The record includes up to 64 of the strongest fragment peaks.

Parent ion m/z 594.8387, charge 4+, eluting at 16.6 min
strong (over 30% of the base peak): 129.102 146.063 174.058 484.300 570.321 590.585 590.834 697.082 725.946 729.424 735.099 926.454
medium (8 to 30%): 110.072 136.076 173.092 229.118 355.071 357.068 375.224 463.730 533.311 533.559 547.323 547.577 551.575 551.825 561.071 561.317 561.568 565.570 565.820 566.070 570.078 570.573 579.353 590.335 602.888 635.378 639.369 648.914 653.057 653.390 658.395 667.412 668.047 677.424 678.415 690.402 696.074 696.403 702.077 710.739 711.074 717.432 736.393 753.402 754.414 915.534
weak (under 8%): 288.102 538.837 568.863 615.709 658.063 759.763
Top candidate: [Acetyl]-MNGKRPAEPGPARVGKKGKKEV
Confidence in the match: fairly confident
Competing matches: n/a
Formula: C102H178N34O29S; Monoisotopic mass: 2375.3220 Da; Explained intensity: 54%; Cleavages seen: 8 of 21; Source protein: Prolyl 3-hydroxylase OGFOD1 (OGFOD1, Q8N543); Protein positions: 1-22; Taxon: Homo sapiens; Neutral mass: 2375.326 Da; Residues whose order the peaks leave open: G3-K4, R5-E8, P11-K19, E21-V22
Peak assignments: y21^3 at 735.099, y14^2 at 725.946, a1 at 146.063, y20^3 at 697.082, parent-NH3^4 M+1 at 590.834, b1 at 174.058, parent-NH3^4 at 590.585, y14^3 at 484.300, b8 at 926.454, y21^4 M+1 at 551.825, y21^4 at 551.575, parent-H2O^4 at 590.335, b20^3 M+1 at 711.074, y2-H2O at 229.118, b19^3 at 668.047, y13^2 at 677.424, b8^2 at 463.730, b20^3 at 710.739, y3 at 375.224, y12^2 at 648.914, y14-NH3^2 at 717.432, y18^3 at 635.378, b2 at 288.102

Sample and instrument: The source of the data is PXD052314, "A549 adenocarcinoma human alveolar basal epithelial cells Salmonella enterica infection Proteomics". Species in the dataset: Escherichia coli and Homo sapiens. Experimental condition: strain: A549; material: cells. No protease digestion was performed before the peptides were measured. The measurements used Orbitrap Exploris 480 as the mass spectrometer and HCD for fragmentation.